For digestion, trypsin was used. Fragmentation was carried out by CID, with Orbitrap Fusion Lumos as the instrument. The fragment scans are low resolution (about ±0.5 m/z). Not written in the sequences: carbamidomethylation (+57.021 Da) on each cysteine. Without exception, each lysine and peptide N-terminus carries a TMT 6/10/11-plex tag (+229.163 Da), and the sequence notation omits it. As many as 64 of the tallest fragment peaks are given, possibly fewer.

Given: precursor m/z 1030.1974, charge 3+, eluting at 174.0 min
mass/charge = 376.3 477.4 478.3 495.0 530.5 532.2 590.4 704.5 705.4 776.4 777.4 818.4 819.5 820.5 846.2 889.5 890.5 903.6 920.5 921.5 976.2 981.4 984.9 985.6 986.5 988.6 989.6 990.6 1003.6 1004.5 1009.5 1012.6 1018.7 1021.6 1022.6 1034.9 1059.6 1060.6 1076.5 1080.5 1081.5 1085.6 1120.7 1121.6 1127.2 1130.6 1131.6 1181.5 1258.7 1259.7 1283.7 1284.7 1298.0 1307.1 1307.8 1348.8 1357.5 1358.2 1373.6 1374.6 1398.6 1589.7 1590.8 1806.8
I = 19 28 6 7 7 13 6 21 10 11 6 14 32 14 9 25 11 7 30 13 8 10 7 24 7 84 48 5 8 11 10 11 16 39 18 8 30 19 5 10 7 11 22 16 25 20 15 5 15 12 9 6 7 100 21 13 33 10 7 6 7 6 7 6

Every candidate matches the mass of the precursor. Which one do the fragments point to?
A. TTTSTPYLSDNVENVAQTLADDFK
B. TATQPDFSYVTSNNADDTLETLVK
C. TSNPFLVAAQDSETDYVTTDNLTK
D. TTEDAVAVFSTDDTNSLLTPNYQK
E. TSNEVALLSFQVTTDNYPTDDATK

It is C, TSNPFLVAAQDSETDYVTTDNLTK. Matched b and y ions stand at 4 for A, 4 for B, 19 for C, 3 for D and 4 for E.

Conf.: 0.99
Labelled peaks:
m/z 1307.1: b22++
m/z 988.6: b7+
m/z 989.6: b7+ isotope
m/z 1021.6: y7+
m/z 1357.5: b23++
m/z 819.5: y5+
m/z 1059.6: b8+
m/z 920.5: y6+
m/z 477.4: y2+
m/z 889.5: b6+
m/z 1120.7: y8+
m/z 704.5: y4+
m/z 1130.6: b9+
m/z 1060.6: b8+ isotope
m/z 376.3: y1+
m/z 1022.6: y7+ isotope
m/z 1121.6: y8+ isotope
m/z 1131.6: b9+ isotope
m/z 1258.7: b10+
m/z 820.5: y5+ isotope
m/z 921.5: y6+ isotope
m/z 532.2: b3+
m/z 1259.7: b10+ isotope
m/z 1004.5: y7-NH3+
m/z 776.4: b5+
m/z 890.5: b6+ isotope
m/z 705.4: y4+ isotope
m/z 1283.7: y9+
m/z 846.2: b14++
m/z 976.2: b16-H2O++
m/z 1003.6: y7-H2O+
m/z 984.9: b16++
m/z 1373.6: b11+
m/z 530.5: b8++
m/z 1398.6: y10+
m/z 1374.6: b11+ isotope
m/z 590.4: y3+
m/z 478.3: y2+ isotope
m/z 1284.7: y9+ isotope
m/z 777.4: b5+ isotope
m/z 1589.7: b13+